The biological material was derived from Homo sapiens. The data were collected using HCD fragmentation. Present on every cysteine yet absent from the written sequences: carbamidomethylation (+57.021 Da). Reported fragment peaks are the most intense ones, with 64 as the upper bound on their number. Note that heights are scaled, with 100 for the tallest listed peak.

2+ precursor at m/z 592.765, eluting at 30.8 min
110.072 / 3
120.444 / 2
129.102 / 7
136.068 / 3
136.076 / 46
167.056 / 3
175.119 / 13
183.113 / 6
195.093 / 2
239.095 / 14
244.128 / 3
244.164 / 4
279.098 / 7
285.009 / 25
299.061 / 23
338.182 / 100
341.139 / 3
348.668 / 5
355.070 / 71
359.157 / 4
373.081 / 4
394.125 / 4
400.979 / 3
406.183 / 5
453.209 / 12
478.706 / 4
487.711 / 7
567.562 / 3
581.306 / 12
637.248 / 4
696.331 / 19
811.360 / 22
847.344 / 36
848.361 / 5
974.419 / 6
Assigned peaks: {"y2+": 338.182, "Imm-Y": 136.076, "b7+": 847.344, "y6+": 811.360, "y5+": 696.331, "y1+": 175.119, "y4+": 581.306, "y3+": 453.209, "y7++": 487.711, "YD internal": 279.098, "a2+": 183.113, "y7+": 974.419, "y5++": 348.668, "y6++": 406.183, "YDD internal": 394.125, "DDK internal": 359.157, "y7-H2O++": 478.706, "DK internal": 244.128}
Peptide call: (-17.03)-QVYDDKDYR, secure
Mods: cyclisation to pyroglutamate on the N-terminus
Chemical formula: C52H73N13O19
Theoretical neutral mass: 1183.5146 Da
Share of listed intensity explained: 63%
Cleavages seen: 7 of 8
From protein: NADH dehydrogenase [ubiquinone] iron-sulfur protein 6, mitochondrial (NDUFS6, O75380)
Residues: 44-52
Organism: Homo sapiens
Neutral mass: 1183.515 Da